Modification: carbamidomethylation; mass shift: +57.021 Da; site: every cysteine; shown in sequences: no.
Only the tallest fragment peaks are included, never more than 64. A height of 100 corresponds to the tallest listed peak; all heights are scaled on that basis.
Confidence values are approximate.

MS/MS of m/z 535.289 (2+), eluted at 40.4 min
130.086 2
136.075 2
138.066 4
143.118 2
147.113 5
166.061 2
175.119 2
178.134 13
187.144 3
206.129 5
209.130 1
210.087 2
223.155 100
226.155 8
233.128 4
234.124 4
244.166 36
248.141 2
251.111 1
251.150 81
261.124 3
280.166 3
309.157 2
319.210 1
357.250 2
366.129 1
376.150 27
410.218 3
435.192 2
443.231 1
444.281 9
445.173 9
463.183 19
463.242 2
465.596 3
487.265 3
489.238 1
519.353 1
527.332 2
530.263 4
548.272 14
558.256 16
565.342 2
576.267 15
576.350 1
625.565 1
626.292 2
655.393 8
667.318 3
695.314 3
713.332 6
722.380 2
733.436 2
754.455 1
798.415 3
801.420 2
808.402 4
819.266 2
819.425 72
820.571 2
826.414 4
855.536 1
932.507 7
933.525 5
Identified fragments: y1 (147.113), y2 (244.166), y3 (357.250), y4 (444.281), y6 (722.380), y7 (819.425), y7++ (410.218), y8 (932.507), b2 (251.150), b5 (626.292), b6 (713.332), b7 (826.414), y1-NH3 (130.086), y2-H2O (226.155), y7-H2O (801.420), b6-H2O (695.314), b7-H2O (808.402), a2 (223.155), a7 (798.415), internal-PY-CO (233.128), internal-PY (261.124), internal-YDS (366.129), internal-PYD (376.150), internal-PYDS (463.183), internal-LPYD (489.238), internal-PYDSL (576.267), immonium Y (136.075)
Sequence: HLPYDSLPK 99%
Modifications: none; Chemical formula: C50H76N12O14; Monoisotopic mass: 1068.5604 Da; Bonds covered: 7 of 8; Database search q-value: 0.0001; Observed mass: 1068.563 Da; Order not shown by the fragments: Y4-D5

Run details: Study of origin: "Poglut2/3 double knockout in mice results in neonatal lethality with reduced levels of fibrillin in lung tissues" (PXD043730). The specimen is from Mus musculus. Digest: trypsin. Peptides were fragmented with HCD and the spectra were recorded on Q Exactive.